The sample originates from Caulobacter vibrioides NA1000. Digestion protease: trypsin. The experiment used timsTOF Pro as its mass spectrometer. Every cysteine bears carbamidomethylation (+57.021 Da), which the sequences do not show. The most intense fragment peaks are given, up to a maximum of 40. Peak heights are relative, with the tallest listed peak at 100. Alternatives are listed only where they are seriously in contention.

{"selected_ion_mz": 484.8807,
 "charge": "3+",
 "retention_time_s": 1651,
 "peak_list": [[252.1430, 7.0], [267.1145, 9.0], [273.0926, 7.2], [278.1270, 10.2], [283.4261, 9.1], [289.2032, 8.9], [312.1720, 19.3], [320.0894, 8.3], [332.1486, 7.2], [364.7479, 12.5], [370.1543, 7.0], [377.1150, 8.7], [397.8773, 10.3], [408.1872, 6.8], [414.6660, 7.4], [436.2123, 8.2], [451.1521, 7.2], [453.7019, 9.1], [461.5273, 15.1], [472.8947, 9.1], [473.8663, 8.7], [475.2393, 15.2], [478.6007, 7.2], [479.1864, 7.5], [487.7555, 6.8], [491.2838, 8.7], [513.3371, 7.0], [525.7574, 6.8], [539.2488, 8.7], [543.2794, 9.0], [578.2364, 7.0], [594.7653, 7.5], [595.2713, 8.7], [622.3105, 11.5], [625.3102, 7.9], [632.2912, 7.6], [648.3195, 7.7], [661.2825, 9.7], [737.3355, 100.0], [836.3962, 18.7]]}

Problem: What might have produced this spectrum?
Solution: NDQQMVDFYHR, probability 0.99

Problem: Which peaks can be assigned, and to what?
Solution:
737.34 y5
312.17 y2
836.40 y6
475.24 y3
622.31 y4
661.28 y10-NH3^2
539.25 y8-H2O^2

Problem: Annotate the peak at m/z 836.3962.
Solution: You are looking at y6 at m/z 836.3962, which corresponds to the last 6 residues (VDFYHR), charge 1+.

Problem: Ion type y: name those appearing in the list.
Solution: y2, y3, y4, y5 and y6.

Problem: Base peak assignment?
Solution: m/z 737.3355 corresponds to y5, i.e. the last 5 residues (DFYHR), charge 1+.

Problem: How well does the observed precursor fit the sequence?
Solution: The m/z calculates to 484.8823, so the error is -3.4 ppm.